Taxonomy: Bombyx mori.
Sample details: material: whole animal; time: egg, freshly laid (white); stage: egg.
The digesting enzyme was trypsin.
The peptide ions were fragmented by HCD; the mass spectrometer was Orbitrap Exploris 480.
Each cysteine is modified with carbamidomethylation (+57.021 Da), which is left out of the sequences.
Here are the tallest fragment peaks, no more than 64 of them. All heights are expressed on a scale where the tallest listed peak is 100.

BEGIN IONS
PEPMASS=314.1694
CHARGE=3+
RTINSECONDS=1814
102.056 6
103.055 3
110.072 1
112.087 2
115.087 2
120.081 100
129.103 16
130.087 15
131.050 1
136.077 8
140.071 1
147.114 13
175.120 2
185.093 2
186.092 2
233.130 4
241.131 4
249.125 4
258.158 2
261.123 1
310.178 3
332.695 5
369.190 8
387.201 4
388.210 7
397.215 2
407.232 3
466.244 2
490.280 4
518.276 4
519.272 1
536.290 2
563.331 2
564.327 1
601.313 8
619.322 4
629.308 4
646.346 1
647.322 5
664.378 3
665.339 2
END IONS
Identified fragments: 102.06 is imm(E); 112.09 is imm(R-NH3); 120.08 is imm(F); 129.10 is y1-H2O; 130.09 is y1-NH3; 136.08 is imm(Y); 147.11 is y1; 233.13 is int. PY-CO; 249.13 is a2; 258.16 is int. TR; 261.12 is int. PY; 310.18 is y2; 332.70 is y5(2+); 369.19 is int. ETR-H2O; 387.20 is int. ETR; 388.21 is y6-H2O(2+); 397.22 is y6(2+); 407.23 is y3; 518.28 is int. TRPY; 563.33 is y4; 664.38 is y5
Peptide call: FETRPYK
Confidence: confident
Mods: none; Calculated mass: 939.4814 Da; Share of listed intensity explained: 81%; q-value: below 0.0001